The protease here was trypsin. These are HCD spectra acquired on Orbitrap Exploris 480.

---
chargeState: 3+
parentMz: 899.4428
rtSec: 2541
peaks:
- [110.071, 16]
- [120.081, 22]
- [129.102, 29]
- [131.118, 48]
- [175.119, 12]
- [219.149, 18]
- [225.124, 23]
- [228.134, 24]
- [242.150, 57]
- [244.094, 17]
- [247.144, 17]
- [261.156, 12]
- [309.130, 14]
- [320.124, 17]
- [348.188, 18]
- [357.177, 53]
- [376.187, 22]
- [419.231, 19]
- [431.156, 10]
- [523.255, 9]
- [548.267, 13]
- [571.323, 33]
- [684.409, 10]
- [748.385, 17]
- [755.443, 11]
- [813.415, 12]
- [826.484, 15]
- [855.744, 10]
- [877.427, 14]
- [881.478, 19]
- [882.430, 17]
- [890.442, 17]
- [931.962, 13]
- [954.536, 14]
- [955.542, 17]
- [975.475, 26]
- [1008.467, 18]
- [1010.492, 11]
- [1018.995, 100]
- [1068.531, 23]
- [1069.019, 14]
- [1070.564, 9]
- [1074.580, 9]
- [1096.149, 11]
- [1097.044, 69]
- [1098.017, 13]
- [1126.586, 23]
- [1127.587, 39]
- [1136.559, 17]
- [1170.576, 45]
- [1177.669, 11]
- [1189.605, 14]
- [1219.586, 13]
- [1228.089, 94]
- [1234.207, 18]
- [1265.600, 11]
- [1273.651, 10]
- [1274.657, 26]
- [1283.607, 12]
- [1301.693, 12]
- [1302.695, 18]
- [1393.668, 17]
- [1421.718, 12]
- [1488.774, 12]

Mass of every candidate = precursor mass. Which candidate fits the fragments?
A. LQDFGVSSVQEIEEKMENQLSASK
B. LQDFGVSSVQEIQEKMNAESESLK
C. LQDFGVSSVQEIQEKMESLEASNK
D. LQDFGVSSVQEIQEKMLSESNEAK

C
Matched b and y fragment ions: 11 for A, 15 for B, 19 for C and 17 for D.

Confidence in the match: secure
Peak assignments:
261.156  y2
348.188  y3
548.267  y5
748.385  y7
877.427  y8
1008.467  y9
1136.559  y10
1265.600  y11
1393.668  y12
882.430  y15(2+)
931.962  y16(2+)
975.475  y17(2+)
1018.995  y18(2+)
1068.531  y19(2+)
1097.044  y20(2+)
1170.576  y21(2+)
1228.089  y22(2+)
242.150  b2
357.177  b3
129.102  y1-18
1010.492  y18-17(2+)
1219.586  y22-17(2+)
1283.607  y23-17(2+)
225.124  b2-17
228.134  internal VQ
244.094  internal QD
320.124  internal DFG
120.081  imm(F)
Probable second peptide in the scan: FVEFFGDGAAALPLADR (2+, m/z 898.45): y1 175.119, b2 247.144, b3 376.187, b4 523.255, y5 571.323, y6 684.409, y7 755.443, y8 826.484, y10 954.536, y12 1126.586, y13 1273.651